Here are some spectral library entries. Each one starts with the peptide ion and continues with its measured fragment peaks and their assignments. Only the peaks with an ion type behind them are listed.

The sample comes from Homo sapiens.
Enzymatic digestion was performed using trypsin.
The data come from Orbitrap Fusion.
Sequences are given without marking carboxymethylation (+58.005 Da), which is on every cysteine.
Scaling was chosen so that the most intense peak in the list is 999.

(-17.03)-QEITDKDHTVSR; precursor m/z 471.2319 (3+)
110.071	322	imm. H
158.093	118	y1-NH3
175.119	937	y1
213.087	215	a2
241.082	106	b2
245.128	92	y2-NH3
262.152	236	y2
291.161	144	y5-H2O²⁺
300.169	107	y5²⁺
326.170	82	a3
348.677	86	y6-H2O²⁺
361.221	370	y3
412.725	196	y7-H2O²⁺
421.730	416	y7²⁺
462.270	609	y4
465.231	144	precursor-H2O³⁺
479.244	468	y8²⁺
520.764	409	y9-H2O²⁺
529.769	999	y9²⁺
577.799	104	y10-NH3²⁺
581.317	198	y5-H2O
586.308	172	y10²⁺
599.331	413	y5
714.359	328	y6
796.341	89	b7-NH3
842.453	105	y7
Certainty: confident, 99%

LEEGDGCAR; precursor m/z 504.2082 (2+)
158.093	92	y1-NH3
175.119	249	y1
215.140	750	a2
243.135	383	b2
246.159	73	y2
464.196	357	y4
636.247	347	y6
747.282	146	y7-H2O
765.290	999	y7
894.329	221	y8
Certainty: confident, 99%

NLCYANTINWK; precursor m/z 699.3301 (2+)
129.102	181	y1-H2O
130.087	59	y1-NH3
136.076	282	imm. Y
147.113	140	y1
159.092	85	imm. W
200.140	999	a2
211.108	46	b2-NH3
216.098	57	internal NT
228.135	289	b2
297.093	106	internal CY-CO
325.087	68	internal CY
333.195	108	y2
389.152	192	b3
430.212	55	y3-NH3
447.240	213	y3
560.327	97	y4
758.396	75	y6-NH3
775.419	125	y6
846.450	243	y7
1009.515	237	y8
1170.531	315	y9
Certainty: confident, 99%

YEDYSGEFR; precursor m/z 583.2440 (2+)
120.081	69	imm. F
136.076	999	imm. Y
175.119	124	y1
251.105	46	internal YS
265.119	616	a2
275.103	37	b2-H2O
293.115	236	b2
305.162	37	y2-NH3
322.190	138	y2
408.142	193	b3
508.255	165	y4
595.288	384	y5
758.351	452	y6
873.380	981	y7
984.404	76	y8-H2O
1002.423	251	y8
Certainty: confident, 99%